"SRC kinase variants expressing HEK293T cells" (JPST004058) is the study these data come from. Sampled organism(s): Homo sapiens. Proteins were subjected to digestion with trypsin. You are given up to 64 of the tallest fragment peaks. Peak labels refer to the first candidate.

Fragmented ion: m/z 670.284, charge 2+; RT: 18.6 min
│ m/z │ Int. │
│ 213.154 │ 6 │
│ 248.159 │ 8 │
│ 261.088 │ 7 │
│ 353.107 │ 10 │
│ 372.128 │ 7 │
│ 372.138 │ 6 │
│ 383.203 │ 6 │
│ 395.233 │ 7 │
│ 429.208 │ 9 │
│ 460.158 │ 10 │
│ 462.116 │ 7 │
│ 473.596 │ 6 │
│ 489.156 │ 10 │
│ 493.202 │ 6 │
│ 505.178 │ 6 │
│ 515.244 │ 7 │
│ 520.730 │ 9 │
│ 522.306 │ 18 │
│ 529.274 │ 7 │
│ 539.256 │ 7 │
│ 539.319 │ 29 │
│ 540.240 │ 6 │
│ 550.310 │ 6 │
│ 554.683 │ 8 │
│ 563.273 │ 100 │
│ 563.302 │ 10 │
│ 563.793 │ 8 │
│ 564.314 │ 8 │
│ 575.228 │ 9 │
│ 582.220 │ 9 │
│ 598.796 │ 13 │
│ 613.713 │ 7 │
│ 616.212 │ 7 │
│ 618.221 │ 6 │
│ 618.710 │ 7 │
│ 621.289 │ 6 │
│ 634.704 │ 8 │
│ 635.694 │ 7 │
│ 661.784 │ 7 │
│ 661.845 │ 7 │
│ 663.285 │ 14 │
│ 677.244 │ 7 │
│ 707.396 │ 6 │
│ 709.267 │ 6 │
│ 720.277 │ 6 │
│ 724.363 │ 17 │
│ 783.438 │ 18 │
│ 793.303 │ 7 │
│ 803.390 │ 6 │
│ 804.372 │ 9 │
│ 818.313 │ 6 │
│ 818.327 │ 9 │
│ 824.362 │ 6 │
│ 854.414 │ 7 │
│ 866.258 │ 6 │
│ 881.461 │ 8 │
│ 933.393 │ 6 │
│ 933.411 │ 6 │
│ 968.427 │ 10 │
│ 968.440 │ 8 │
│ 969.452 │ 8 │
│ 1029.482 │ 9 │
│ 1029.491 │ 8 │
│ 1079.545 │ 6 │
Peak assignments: b2 = 372.128, y4 = 522.306, b4 = 616.212, p-H3PO4++ = 621.289, y6 = 724.363, y8 = 968.427
Peptide call: Y[+79.9663]KDESDYALR (prob. 0.90)
PTMs: phosphorylation on Y1
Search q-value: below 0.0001
Source protein: Protein SPT2 homolog (SPTY2D1, Q68D10)
Residues: 630-639